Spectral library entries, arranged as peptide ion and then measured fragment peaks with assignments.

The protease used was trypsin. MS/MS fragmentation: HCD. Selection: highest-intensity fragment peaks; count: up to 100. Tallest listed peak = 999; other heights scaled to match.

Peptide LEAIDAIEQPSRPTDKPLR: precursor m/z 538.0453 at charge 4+
185.164   999, 683.307   925, 862.462   675 (y15++ isotope), 583.837   663 (y10++), 712.388   613 (y12++), 215.139   532 (a2), 861.960   498 (y15++), 857.410   434, 301.059   391, 243.134   381 (b2),
513.351   372 (y4), 213.159   331, 386.214   321, 299.061   320, 178.253   319, 684.842   309, 493.737   290, 749.361   283, 157.133   280, 804.949   273 (y14++ isotope),
380.147   253, 575.274   237, 768.931   236 (y13++), 1004.474   231, 515.258   225, 804.448   222 (y14++), 648.366   217 (y11++ isotope), 136.075   214, 647.870   191 (y11++), 175.119   191 (y1),
314.171   189 (b3), 1037.518   182, 905.466   181, 417.036   175, 742.386   173, 834.432   152, 217.082   139, 639.360   133, 239.112   132, 620.313   128,
120.080   127, 283.144   126, 802.458   126, 526.588   119, 703.880   116 (y12-NH3++), 839.403   114, 703.372   114, 732.851   110, 505.105   110, 420.207   109,
300.155   107 (int. AID), 527.210   106, 143.118   104, 740.362   104, 147.111   104, 500.045   102, 371.700   94, 371.190   93 (int. IEQ), 366.566   83, 229.118   82,
129.102   73, 133.012   65, 129.479   64, 120.567   60, 110.070   55
Probability: 99%

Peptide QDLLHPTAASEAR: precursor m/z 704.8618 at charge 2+
802.406   999 (y8), 696.358   507 (precursor-NH3++), 939.466   315 (y9), 695.858   260 (precursor-H2O++), 470.245   202 (y9++), 357.175   198 (b3), 178.258   133, 590.296   126 (b5-NH3), 539.325   123, 110.070   122 (immonium H),
562.304   122, 244.092   117 (b2), 246.155   114 (y2), 607.318   112 (b5), 175.117   88 (y1), 874.461   85, 136.075   72, 589.326   69, 1052.529   68 (y10), 1023.453   67,
169.133   67, 919.438   64, 129.102   64, 687.327   61, 604.293   60, 673.882   60, 874.922   58, 470.736   56, 804.434   52, 461.238   51 (y9-H2O++),
583.828   49, 270.168   43, 104.644   22
Probability: 99%

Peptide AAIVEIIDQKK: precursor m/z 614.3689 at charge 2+
873.501   999 (y7), 972.571   872 (y8), 256.165   825 (b3), 86.096   624 (immonium L/I), 744.462   541 (y6), 136.075   425, 631.379   392 (y5), 543.332   360 (y9++), 486.789   336 (y8++), 794.438   330,
849.445   310, 129.102   286 (y1-H2O), 201.123   275 (int. VE-CO), 147.112   261 (y1), 185.164   247 (int. IV-CO), 386.704   246, 229.119   222 (int. VE), 484.275   215 (b5), 518.292   203 (y4), 403.266   201 (y3),
120.080   197, 855.490   195 (y7-H2O), 175.118   194, 211.143   188, 275.208   185 (y2), 723.402   171, 213.160   166 (int. IV), 828.388   156, 1085.642   155, 178.263   152,
861.445   152, 907.516   146, 157.133   141 (int. AI-CO), 159.091   139, 932.483   133, 355.235   133 (b4), 701.356   126, 342.203   126 (int. IVE), 130.086   125 (y1-NH3), 843.465   119,
110.071   117, 985.515   116, 213.087   114, 386.241   114 (y3-NH3), 171.113   110, 1000.495   109, 908.538   108, 257.165   106, 444.285   106, 143.118   105,
235.107   101, 431.226   101, 143.081   100 (b2), 755.498   100, 758.453   99, 720.383   98, 772.410   96, 1113.562   96, 790.414   94, 215.140   93 (int. EI-CO),
632.372   91, 521.271   91, 950.498   90, 752.408   85, 183.149   84, 978.565   83, 185.128   81 (int. AI), 604.864   81, 130.064   80, 395.705   80,
754.493   80, 226.118   78, 185.092   76, 243.133   75 (int. EI), 597.363   74 (b6), 199.180   74, 385.257   74 (y3-H2O), 327.238   74 (a4), 244.093   73 (int. DQ), 604.347   72,
727.379   71, 651.350   71, 775.378   67, 425.733   67, 371.193   66, 407.319   66, 819.471   65, 715.383   65, 694.347   64, 257.197   64 (y2-H2O),
503.635   63, 292.132   61, 538.313   60, 547.593   60, 401.190   58, 258.109   57, 115.086   57 (a2), 155.081   55, 181.095   55, 173.127   52
Probability: 99%

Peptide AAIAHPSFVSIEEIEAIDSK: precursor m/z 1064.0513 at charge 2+
1663.828   999 (y15), 436.267   928 (a5), 464.259   917 (b5), 234.143   650 (y2), 349.174   507 (y3), 178.253   429, 1352.656   403 (b13), 256.164   398 (b3), 110.070   330 (immonium H), 662.335   320 (y6),
348.203   292, 533.299   283 (y5), 1233.600   282 (y11), 1353.687   264, 891.956   252 (y16-H2O++), 209.104   248 (int. AH), 775.414   231 (y7), 901.465   229, 894.477   224 (b9), 235.117   217 (int. HP),
676.845   216 (b13++), 612.317   204 (b12++), 1131.542   192, 1646.840   190 (y15-NH3), 1666.777   179, 419.234   176 (int. IAHP), 1223.627   175 (b12), 181.108   161 (int. AH-CO), 462.251   160 (y4), 431.221   159,
1645.905   152, 327.204   151 (b4), 1002.495   146, 1033.512   143 (y9), 1567.723   142, 1224.655   140, 760.389   139, 890.412   138, 964.490   126, 795.429   120 (b8),
243.131   117 (int. IE), 299.205   107 (a4), 225.119   100, 185.125   100, 136.085   92, 129.099   84
Probability: 99%